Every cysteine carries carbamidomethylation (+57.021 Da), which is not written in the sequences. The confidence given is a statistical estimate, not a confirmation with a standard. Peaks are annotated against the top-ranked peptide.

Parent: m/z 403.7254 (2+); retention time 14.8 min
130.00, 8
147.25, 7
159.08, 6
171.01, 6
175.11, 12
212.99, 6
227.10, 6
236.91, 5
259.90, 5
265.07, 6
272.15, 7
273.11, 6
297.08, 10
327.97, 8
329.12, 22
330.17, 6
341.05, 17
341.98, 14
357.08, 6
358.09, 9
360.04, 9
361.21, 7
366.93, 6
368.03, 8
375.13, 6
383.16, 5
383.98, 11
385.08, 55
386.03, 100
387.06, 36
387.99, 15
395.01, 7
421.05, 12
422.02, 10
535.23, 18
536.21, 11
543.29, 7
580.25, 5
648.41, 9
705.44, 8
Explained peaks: 130.00 [y1-NH3], 147.25 [y1], 159.08 [b2], 272.15 [b3], 535.23 [y4], 648.41 [y5], 705.44 [y6]
Ranked matches:
1. TGIM[+15.9949]QLK, strong
Modified residues: oxidation on M4
Theoretical neutral mass: 805.4368 Da
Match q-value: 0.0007
Neutral mass: 805.436 Da

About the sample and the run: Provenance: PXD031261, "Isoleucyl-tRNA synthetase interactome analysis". Derived from Homo sapiens. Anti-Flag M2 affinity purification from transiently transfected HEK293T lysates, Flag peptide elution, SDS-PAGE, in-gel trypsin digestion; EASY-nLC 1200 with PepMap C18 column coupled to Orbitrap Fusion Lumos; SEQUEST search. Conditions of this sample: strain: HEK293T; material: cells; extract: anti-Flag affinity purification eluate, in-gel tryptic digest. The digesting enzyme was trypsin. The mass spectrometer used was Orbitrap Fusion Lumos, with CID as the fragmentation method. Low-resolution MS/MS; allow 0.5 m/z on fragment masses.